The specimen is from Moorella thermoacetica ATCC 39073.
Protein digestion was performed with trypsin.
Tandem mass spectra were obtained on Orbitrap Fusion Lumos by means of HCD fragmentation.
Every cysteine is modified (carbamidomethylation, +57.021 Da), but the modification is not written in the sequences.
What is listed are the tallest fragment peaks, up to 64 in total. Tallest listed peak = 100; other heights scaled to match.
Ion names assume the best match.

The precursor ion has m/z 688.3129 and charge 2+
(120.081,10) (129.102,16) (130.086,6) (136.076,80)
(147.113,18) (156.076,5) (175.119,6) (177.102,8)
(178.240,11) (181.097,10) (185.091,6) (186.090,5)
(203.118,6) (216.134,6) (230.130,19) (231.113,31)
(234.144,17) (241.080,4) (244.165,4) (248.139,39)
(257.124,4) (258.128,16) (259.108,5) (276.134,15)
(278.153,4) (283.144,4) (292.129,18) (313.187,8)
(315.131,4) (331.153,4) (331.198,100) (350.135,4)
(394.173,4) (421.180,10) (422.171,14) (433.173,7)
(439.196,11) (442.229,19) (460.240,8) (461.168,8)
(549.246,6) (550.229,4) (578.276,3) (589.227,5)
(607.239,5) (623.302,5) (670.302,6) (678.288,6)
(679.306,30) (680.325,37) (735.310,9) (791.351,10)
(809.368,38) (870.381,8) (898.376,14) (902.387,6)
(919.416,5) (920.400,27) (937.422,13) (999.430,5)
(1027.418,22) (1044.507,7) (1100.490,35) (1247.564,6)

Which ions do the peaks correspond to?
147.113 -> y1 +K; 234.144 -> y2 +S; 331.198 -> y3 +P; 460.240 -> y4 +E; 623.302 -> y5 +Y; 680.325 -> y6 +G; 809.368 -> y7 +E; 937.422 -> y8 +Q; 1100.490 -> y9 +Y; 1247.564 -> y10 +F; 276.134 -> b2 +QF; 439.196 -> b3 +Y; 129.102 -> y1-H2O; 130.086 -> y1-NH3; 216.134 -> y2-H2O; 313.187 -> y3-H2O; 442.229 -> y4-H2O; 791.351 -> y7-H2O; 919.416 -> y8-H2O; 920.400 -> y8-NH3; 259.108 -> b2-NH3; 422.171 -> b3-NH3; 549.246 -> b4-H2O; 550.229 -> b4-NH3; 678.288 -> b5-H2O; 735.310 -> b6-H2O; 898.376 -> b7-H2O; 1027.418 -> b8-H2O; 248.139 -> a2; 679.306 -> precursor-H2O 2+; 185.091 -> int(PS); 292.129 -> int(YQ); 315.131 -> int(QEG); 350.135 -> int(EGY); 120.081 -> imm. F; 136.076 -> imm. Y

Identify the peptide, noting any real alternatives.
QFYQEGYEPSK
Estimated probability: 99%

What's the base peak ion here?
m/z 331.198 is assigned as y3, that is, the last 3 residues (PSK), charge 1+.

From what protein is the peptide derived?
DUF3368 domain-containing protein (Moth_0319, Q2RLN6), residues 143 to 153.